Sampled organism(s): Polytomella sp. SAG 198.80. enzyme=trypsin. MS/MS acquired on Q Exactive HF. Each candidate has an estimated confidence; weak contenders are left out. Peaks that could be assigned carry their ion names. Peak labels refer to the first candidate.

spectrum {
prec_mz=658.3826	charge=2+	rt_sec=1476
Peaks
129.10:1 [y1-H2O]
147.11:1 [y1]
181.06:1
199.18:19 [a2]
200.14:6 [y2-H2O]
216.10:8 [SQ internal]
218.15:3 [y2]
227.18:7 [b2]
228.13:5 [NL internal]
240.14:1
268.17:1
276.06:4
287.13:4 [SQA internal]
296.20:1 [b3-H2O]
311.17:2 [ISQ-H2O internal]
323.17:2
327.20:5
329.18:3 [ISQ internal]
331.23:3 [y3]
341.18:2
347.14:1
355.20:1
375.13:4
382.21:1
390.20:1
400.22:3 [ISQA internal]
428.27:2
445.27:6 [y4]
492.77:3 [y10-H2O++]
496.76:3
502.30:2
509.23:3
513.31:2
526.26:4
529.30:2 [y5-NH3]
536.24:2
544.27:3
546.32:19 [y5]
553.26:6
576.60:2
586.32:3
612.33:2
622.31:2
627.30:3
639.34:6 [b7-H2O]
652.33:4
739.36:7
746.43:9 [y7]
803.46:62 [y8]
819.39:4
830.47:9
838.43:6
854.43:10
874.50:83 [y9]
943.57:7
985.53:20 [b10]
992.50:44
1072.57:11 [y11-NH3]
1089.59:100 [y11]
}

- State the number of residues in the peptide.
  Its length is 13 residues.

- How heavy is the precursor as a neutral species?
  1314.751 Da, the result of (m/z minus 1.00728) times 2.

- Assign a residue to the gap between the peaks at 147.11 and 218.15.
  They sit 71.04 apart, and that matches alanine (A) (residue mass 71.04).

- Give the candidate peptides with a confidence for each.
  LISQAGSLTNLAK (secure, 99%)

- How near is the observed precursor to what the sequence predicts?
  Since the calculated m/z is 658.3826, the error works out to -0.1 ppm.

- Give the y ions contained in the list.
  y1, y2, y3, y4, y5, y7, y8, y9 and y11.